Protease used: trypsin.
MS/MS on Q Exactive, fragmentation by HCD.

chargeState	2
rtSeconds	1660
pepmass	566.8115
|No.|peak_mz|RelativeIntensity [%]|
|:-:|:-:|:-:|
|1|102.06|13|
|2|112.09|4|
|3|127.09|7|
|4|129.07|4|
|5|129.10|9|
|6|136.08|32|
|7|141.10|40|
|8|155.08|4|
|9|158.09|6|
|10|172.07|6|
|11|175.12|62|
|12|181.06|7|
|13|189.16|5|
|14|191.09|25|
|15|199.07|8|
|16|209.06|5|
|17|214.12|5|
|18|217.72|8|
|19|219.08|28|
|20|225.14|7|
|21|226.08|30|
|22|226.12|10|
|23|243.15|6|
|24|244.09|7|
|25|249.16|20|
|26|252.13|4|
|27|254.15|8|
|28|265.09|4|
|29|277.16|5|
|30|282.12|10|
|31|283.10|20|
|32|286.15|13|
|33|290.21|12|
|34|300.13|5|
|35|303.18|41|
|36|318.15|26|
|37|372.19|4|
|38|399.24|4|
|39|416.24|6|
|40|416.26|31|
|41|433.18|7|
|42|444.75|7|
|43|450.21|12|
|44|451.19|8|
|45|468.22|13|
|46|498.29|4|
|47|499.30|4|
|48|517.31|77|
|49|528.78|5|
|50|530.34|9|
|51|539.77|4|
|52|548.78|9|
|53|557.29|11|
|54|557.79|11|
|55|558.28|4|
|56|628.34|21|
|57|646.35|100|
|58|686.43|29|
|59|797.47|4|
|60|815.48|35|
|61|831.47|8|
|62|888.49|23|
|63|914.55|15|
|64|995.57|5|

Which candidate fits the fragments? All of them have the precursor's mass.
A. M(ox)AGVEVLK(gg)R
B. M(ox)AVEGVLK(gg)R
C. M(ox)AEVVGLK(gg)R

Pick B, M(ox)AVEGVLK(gg)R. Count the b and y ions that match: 4 for A, 7 for B and 5 for C.

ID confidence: near certain
Fragment annotation: 102.06 is imm. E; 112.09 is imm. R-NH3; 155.08 is b2-CH4SO; 158.09 is y1-NH3; 175.12 is y1; 191.09 is a2; 219.08 is b2; 254.15 is b3-CH4SO; 318.15 is b3; 399.24 is y6-H2O^2; 530.34 is y3; 686.43 is y5; 797.47 is y6-H2O; 815.48 is y6; 914.55 is y7